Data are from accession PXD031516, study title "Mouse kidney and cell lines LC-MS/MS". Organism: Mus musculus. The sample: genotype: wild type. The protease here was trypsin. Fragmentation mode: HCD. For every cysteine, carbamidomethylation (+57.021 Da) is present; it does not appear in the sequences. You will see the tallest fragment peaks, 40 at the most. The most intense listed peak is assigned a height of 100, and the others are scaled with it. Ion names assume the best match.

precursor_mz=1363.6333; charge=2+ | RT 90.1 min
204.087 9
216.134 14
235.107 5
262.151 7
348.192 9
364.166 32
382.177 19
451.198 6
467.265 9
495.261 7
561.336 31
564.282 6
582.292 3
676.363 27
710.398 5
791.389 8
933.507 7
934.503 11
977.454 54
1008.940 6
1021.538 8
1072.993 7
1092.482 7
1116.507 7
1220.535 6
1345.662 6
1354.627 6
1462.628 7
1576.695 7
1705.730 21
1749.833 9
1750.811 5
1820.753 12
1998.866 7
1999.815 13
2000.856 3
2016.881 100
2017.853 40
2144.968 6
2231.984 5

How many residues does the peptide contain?
A total of 24 residues.

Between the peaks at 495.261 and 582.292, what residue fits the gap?
Subtraction gives 87.031, which matches the residue mass of serine (S) (87.032).

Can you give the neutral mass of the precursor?
With 1.00728 as the proton mass, (m/z − 1.00728) × 2 = 2725.252 Da.

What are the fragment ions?
2016.88 (y18), 977.45 (y9), 364.17 (b3-H2O), 561.34 (y5), 676.36 (y6), 1705.73 (y15), 382.18 (b3), 216.13 (int(SK)), 1820.75 (y16), 467.27 (a4), 348.19 (int(SFL)), 791.39 (y7), 1021.54 (b9), 1576.70 (y14), 1998.87 (y18-H2O), 262.15 (y2), 1116.51 (y20++), 495.26 (b4), 1092.48 (y10), 1072.99 (y19++), 1462.63 (y13), 1008.94 (y18++), 564.28 (b5-H2O), 1220.54 (y11), 1354.63 (precursor-H2O++), 2144.97 (y19), 2231.98 (y20), 235.11 (b2), 582.29 (b5)

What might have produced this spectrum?
FSFLSKPVDENNQQDGEDDSLVSR
Match confidence: 99%